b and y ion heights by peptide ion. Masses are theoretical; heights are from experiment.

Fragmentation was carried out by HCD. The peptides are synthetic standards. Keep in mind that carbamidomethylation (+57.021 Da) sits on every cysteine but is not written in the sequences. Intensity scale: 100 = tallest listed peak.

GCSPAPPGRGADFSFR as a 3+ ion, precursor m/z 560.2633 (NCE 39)
175.119  30 "y1"
218.059  16 "b2"
305.091  4 "b3"
322.187  2 "y2"
409.219  4 "y3"
506.752  5 "y9^2"
555.278  46 "y10^2"
556.288  44 "y4"
603.804  100 "y11^2"
639.323  28 "y12^2"
671.315  2 "y5"
687.849  55 "y13^2"
731.365  33 "y14^2"
742.352  2 "y6"
799.373  10 "y7"
1109.549  2 "y10"

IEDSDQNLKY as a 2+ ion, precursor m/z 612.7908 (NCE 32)
182.081  48 "y1"
243.134  83 "b2"
310.176  65 "y2"
358.161  12 "b3"
423.260  14 "y3"
537.303  15 "y4"
665.362  17 "y5"
688.278  5 "b6"
780.389  14 "y6"
802.321  21 "b7"
867.421  44 "y7"
915.405  10 "b8"
982.448  100 "y8"
1111.490  46 "y9"

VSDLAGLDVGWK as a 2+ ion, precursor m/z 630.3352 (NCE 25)
147.113  7 "y1"
187.108  29 "b2"
302.135  68 "b3"
333.192  4 "y2"
390.214  17 "y3"
415.219  20 "b4"
423.229  1 "y8^2"
479.771  3 "y9^2"
486.256  25 "b5"
489.282  13 "y4"
537.285  2 "y10^2"
543.277  4 "b6"
580.801  3 "y11^2"
604.309  16 "y5"
656.361  3 "b7"
717.393  9 "y6"
771.388  3 "b8"
774.414  100 "y7"
845.452  79 "y8"
870.457  1 "b9"
958.536  15 "y9"
1073.563  28 "y10"
1160.595  16 "y11"

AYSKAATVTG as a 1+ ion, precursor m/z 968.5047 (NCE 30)
235.108  22 "b2"
450.235  24 "b4"
521.272  94 "b5"
592.309  100 "b6"
647.372  14 "y7"
693.357  52 "b7"
734.404  15 "y8"
792.425  67 "b8"
893.473  25 "b9"

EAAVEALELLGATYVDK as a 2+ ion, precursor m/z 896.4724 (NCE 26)
147.113  7 "y1"
201.087  9 "b2"
262.140  16 "y2"
272.124  30 "b3"
361.208  9 "y3"
371.193  21 "b4"
500.235  14 "b5"
524.271  13 "y4"
571.272  20 "b6"
625.319  15 "y5"
684.356  21 "b7"
696.356  21 "y6"
753.378  100 "y7"
813.399  23 "b8"
866.462  51 "y8"
926.483  29 "b9"
979.546  40 "y9"
1039.567  12 "b10"
1096.589  2 "b11"
1108.589  65 "y10"
1221.672  37 "y11"
1292.710  37 "y12"
1421.752  43 "y13"
1520.821  10 "y14"

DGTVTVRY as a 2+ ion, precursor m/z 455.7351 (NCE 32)
173.056  7 "b2"
182.081  12 "y1"
274.103  15 "b3"
338.182  7 "y2"
437.251  16 "y3"
538.298  100 "y4"
637.367  46 "y5"
729.389  2 "b7"
738.414  7 "y6"
795.436  1 "y7"

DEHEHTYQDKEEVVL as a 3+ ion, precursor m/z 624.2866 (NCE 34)
132.102  100 "y1"
231.170  53 "y2"
245.077  9 "b2"
324.622  12 "b5^2"
375.146  19 "b6^2"
382.136  44 "b3"
456.678  9 "b7^2"
511.178  52 "b4"
520.707  13 "b8^2"
578.221  31 "b9^2"
642.268  22 "b10^2"
648.237  42 "b5"
706.789  39 "b11^2"
749.285  33 "b6"
771.311  68 "b12^2"
820.845  30 "b13^2"
870.379  2 "b14^2"
912.348  17 "b7"
1040.407  24 "b8"
1155.434  37 "b9"
1283.529  5 "b10"